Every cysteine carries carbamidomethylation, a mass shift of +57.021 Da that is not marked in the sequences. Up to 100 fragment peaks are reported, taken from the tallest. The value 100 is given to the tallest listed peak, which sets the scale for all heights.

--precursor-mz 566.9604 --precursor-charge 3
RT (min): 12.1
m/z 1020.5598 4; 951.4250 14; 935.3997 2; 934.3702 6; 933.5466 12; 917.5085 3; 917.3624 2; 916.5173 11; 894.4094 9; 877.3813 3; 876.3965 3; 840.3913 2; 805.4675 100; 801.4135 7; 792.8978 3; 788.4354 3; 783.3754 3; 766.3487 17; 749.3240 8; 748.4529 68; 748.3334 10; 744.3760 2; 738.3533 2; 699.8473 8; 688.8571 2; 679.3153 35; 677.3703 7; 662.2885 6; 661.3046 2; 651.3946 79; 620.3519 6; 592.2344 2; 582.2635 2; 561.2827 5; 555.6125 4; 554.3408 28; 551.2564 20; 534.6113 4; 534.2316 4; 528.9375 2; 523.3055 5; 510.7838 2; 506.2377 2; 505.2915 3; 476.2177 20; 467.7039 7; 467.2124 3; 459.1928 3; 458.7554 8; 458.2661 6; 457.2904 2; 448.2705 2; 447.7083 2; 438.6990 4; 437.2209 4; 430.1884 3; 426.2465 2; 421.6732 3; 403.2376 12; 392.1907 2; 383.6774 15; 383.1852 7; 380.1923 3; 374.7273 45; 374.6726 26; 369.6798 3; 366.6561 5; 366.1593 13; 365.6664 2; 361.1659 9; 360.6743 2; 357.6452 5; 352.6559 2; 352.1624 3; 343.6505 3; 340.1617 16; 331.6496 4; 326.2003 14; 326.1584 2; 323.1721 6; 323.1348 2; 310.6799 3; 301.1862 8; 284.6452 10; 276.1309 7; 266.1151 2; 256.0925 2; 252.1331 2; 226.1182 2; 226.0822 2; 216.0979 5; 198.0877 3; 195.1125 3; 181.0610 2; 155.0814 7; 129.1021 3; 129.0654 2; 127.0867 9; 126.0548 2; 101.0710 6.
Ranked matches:
- PPQGGNQSQGPPPRPGK (very high)
Formula: C72H115N25O23
Theoretical neutral mass: 1697.8598 Da
Error: -0.2 ppm
Residues whose order the peaks leave open: P15-K17
Ions assigned: {"301.1862": "y3", "457.2904": "y4", "554.3408": "y5", "651.3946": "y6", "326.2003": "y6++", "748.4529": "y7", "374.7273": "y7++", "805.4675": "y8", "403.2376": "y8++", "1020.5598": "y10", "510.7838": "y10++", "688.8571": "y14++", "801.4135": "y16++", "534.6113": "y16+++", "195.1125": "b2", "323.1721": "b3", "380.1923": "b4", "437.2209": "b5", "551.2564": "b6", "679.3153": "b7", "766.3487": "b8", "894.4094": "b9", "951.4250": "b10", "699.8473": "b14++", "129.1021": "y1-H2O", "788.4354": "y8-NH3", "458.7554": "y9-NH3++", "744.3760": "y15-NH3++", "792.8978": "y16-NH3++", "534.2316": "b6-NH3", "661.3046": "b7-H2O", "662.2885": "b7-NH3", "748.3334": "b8-H2O", "749.3240": "b8-NH3", "876.3965": "b9-H2O", "877.3813": "b9-NH3", "738.3533": "a8", "561.2827": "prec-NH3+++", "127.0867": "int. GP-CO", "155.0814": "int. GP", "198.0877": "int. QS-H2O", "216.0979": "int. QS", "226.1182": "int. PQ", "252.1331": "int. GPP", "340.1617": "int. PQGG", "448.2705": "int. PPPR", "505.2915": "int. PPRPG", "582.2635": "int. PQGGNQ", "101.0710": "imm. Q"}

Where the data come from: Fragmentation by HCD. Sample: chemically synthesised peptides.